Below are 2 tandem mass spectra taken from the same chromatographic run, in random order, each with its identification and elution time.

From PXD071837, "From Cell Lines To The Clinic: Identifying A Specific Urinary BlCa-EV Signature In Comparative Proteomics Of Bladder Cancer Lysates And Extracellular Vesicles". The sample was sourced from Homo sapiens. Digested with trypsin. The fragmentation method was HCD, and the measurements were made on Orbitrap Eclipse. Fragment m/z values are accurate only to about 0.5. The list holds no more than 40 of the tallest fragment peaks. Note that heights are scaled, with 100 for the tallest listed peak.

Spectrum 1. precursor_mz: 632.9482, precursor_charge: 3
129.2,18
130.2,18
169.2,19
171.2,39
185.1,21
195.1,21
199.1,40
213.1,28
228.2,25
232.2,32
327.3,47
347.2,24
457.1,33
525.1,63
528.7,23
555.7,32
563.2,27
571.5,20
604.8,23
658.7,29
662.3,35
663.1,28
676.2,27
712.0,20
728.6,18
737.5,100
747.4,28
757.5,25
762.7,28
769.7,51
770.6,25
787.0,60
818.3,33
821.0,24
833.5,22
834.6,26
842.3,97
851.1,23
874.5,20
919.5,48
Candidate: ETEDVDC[+57.0215]PGHGEPDVLK
Estimated confidence: 0.99
Fragment matches:
- y10(2+), 525.1
- y14(2+) or b14(2+), 769.7
- y12(2+), 662.3
- b2-18, 213.1
- y7, 757.5
- y11(2+), 604.8
- y13(2+), 712.0
- y5, 571.5
- y1-18, 129.2
RT (min): 35.2

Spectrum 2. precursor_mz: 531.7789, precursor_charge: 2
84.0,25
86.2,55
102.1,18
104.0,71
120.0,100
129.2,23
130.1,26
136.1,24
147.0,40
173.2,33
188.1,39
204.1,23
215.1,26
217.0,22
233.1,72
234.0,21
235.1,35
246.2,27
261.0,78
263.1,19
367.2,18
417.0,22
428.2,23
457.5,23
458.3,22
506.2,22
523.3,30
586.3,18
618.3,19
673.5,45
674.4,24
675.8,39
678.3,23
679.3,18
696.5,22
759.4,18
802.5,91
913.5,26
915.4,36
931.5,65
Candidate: MEESLNIVK
Estimated confidence: 0.99
Fragment matches:
- y7, 802.5
- b2, 261.0
- a2, 233.1
- y8, 931.5
- Imm-L/I, 86.2
- y6, 673.5
- y1, 147.0
- precursor-18(2+), 523.3
- y2, 246.2
- y1-17, 130.1
- y8-18, 913.5
- y6+i, 674.4
- y1-18, 129.2
- y5, 586.3
RT (min): 42.7